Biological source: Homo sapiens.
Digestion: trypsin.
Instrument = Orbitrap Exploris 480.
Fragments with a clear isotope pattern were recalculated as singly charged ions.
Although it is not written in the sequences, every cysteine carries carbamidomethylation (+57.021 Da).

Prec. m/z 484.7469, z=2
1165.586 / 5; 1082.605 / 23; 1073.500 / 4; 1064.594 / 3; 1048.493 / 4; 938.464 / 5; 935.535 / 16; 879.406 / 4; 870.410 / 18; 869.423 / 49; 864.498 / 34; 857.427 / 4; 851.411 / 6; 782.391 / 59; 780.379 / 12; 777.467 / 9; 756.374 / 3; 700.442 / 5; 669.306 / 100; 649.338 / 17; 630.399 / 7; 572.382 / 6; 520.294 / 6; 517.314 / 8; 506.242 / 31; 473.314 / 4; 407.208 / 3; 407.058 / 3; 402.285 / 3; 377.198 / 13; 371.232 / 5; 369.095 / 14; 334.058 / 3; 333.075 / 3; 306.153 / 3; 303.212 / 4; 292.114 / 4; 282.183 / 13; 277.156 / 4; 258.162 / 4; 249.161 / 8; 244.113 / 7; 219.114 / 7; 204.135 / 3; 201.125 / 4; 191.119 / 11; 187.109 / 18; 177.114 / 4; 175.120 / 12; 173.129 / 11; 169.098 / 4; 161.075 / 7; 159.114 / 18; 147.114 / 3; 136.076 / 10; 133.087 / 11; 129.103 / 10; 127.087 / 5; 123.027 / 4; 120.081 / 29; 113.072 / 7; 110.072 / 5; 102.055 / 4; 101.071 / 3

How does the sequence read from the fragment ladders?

Precursor m/z 484.7469, charge 2+, neutral mass 967.479 Da.

Stepping through the y ions from the C-terminus, beginning from water plus a proton (19.018):
y1 175.120: +156.102 = R
y3 377.198: +202.078 = a gap that could be A + M, or D + S, or T + T
y4 506.242: +129.044 = E
y5 669.306: +163.064 = Y
y6 782.391: +113.085 = L/I
y7 869.423: +87.032 = S
From: last y ion; to: whole peptide (MH+); difference: 99.06 = V

From these steps alone: VSLYE{202.078}R. Each L may be isoleucine.

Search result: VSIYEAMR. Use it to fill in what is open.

- AM: calculated 202.078, observed 202.078
Calculated mass 967.480 Da; observed 967.479 Da.

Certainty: very strong, 99%
Explained peaks: 102.055 -> E immonium; 136.076 -> Y immonium; 159.114 -> a2; 169.098 -> b2-H2O; 173.129 -> int. SI-CO; 175.120 -> y1; 187.109 -> b2; 201.125 -> int. SI; 249.161 -> int. IY-CO; 277.156 -> int. IY; 282.183 -> b3-H2O; 377.198 -> y3; 506.242 -> y4; 669.306 -> y5; 782.391 -> y6; 851.411 -> y7-H2O; 869.423 -> y7